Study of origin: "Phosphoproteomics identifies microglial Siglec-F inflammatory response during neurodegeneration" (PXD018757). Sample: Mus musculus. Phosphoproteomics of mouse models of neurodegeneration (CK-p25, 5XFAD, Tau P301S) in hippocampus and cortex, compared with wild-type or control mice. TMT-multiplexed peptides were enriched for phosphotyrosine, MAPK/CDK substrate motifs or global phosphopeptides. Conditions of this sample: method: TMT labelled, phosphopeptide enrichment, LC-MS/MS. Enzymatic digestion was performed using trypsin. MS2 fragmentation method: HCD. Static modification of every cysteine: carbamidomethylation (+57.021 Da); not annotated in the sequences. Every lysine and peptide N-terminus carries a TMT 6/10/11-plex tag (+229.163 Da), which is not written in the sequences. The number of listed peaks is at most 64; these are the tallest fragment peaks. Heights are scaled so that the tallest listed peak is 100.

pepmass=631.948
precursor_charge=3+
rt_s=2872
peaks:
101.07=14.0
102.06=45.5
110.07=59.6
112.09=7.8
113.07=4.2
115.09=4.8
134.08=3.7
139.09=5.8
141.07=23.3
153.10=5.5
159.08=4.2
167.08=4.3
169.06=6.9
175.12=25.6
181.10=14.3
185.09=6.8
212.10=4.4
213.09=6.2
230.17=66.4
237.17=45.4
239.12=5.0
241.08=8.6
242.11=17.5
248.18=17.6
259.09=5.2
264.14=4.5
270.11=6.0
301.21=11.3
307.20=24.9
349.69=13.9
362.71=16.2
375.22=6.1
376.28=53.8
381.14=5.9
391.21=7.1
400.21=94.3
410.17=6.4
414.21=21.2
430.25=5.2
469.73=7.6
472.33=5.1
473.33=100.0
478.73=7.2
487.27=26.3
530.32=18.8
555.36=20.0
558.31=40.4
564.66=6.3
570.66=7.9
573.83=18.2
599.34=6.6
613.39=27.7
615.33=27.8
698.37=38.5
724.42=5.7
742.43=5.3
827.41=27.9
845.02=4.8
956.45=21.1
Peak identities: 376.28 y1 +K, 473.33 y2 +P, 237.17 y2^2+, 301.21 b1 +A, 430.25 b2 +E, 487.27 b3 +G, 558.31 b4 +A, 615.33 b5 +G, 613.39 y4-H3PO4, 307.20 y4-H3PO4^2+, 742.43 y5-H3PO4, 698.37 b6-H3PO4, 827.41 b7-H3PO4, 956.45 b8-H3PO4, 530.32 a4, 241.08 internal EE-H2O, 259.09 internal EE, 102.06 imm E, 230.17 whole tag
Proposed sequence: AEGAGT(ph)EEEGT(ph)PK
Confidence: 0.99
Modified residues: phosphorylation on T6 and phosphorylation on T11; Molecular formula: C67[13C]8H124N16[15N]2O34P2; Calculated monoisotopic mass: 1892.8212 Da; Protein match: Brain acid soluble protein 1 (Basp1, Q91XV3); Location: 26-38; Protein's organism: Mus musculus; Precursor neutral mass: 1892.822 Da